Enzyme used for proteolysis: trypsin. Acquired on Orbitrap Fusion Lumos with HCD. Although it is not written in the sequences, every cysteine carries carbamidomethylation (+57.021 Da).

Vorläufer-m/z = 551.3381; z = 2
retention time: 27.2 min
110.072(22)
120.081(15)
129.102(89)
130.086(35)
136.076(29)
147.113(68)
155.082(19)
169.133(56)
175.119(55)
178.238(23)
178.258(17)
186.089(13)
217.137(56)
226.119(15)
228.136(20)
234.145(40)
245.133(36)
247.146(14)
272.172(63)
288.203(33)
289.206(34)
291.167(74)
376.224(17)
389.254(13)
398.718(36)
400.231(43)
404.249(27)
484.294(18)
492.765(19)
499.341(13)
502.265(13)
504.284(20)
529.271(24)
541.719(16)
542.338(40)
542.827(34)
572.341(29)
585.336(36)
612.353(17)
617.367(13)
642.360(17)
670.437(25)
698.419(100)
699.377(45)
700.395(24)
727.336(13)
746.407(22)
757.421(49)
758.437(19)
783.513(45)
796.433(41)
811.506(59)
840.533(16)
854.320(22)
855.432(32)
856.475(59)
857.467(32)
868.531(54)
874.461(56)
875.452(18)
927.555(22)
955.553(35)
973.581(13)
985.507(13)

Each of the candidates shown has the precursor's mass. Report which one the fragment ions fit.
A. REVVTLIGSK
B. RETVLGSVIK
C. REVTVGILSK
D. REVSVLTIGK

Which one? A, REVVTLIGSK.

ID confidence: 0.99
Assignments: y1 (147.113), y2 (234.145), y3 (291.167), y4 (404.249), b4 (484.294), b5 (585.336), b6 (698.419), b7 (811.506), b8 (868.531), b9 (955.553), y1-H2O (129.102), y1-NH3 (130.086), y9-H2O (927.555), a7 (783.513), a8 (840.533), parent-H2O++ (542.338), parent-NH3++ (542.827)
Further peaks fit a co-eluting peptide: KGNLAGAAGDPGLEPQR, 3+, precursor 550.96. Ions: y1 (175.119), y3 (400.231), y4 (529.271), y5 (642.360), y6 (699.377), y7 (796.433), b10 (855.432)